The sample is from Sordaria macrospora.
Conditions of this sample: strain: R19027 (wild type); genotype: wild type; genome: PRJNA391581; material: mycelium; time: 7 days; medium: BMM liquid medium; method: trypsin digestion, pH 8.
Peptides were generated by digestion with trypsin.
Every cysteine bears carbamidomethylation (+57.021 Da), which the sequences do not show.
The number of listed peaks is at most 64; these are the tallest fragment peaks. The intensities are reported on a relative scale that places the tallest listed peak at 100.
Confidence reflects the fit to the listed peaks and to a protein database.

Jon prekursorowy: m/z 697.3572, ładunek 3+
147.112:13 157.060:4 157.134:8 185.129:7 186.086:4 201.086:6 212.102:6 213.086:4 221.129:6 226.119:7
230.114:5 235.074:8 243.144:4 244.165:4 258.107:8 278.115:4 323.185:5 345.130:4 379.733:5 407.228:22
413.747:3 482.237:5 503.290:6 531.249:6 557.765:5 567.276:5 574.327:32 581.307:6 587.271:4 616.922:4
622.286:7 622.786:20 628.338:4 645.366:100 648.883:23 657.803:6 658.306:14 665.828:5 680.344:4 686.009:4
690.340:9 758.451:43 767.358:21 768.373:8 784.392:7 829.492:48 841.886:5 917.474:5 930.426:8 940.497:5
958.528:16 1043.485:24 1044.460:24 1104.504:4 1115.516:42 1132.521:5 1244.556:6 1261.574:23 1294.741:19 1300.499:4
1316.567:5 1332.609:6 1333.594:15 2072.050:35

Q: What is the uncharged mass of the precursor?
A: The value is 2089.050 Da, the product of (m/z − 1.00728) and 3.

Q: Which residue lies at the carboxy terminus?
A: K, that is, lysine.

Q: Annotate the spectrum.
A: 147.112: y1, 503.290: y4, 574.327: y5, 645.366: y6, 323.185: y6++, 758.451: y7, 829.492: y8, 958.528: y9, 258.107: b2, 784.392: b7, 531.249: b9++, 1132.521: b10, 1261.574: b11, 1332.609: b12, 628.338: y6-NH3, 581.307: b5-NH3, 767.358: b7-NH3, 930.426: b8-NH3, 1043.485: b9-H2O, 1044.460: b9-NH3, 1115.516: b10-NH3, 557.765: b10-H2O++, 1244.556: b11-NH3, 622.286: b11-H2O++, 657.803: b12-H2O++, 230.114: a2, 157.134: internal AL-CO, 185.129: internal AL, 186.086: internal NA, 201.086: internal EA, 243.144: internal NK

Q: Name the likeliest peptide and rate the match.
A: QEALRGEYNAEAIAANNKK (99%)

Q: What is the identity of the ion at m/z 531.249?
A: The ion b9++ gives the peak at m/z 531.249; it corresponds to the first 9 residues (QEALRGEYN), charge 2+.

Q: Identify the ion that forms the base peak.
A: The ion y6 gives the peak at m/z 645.366; it corresponds to the last 6 residues (AANNKK), charge 1+.

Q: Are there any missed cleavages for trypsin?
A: 2 found, after R5 and K18.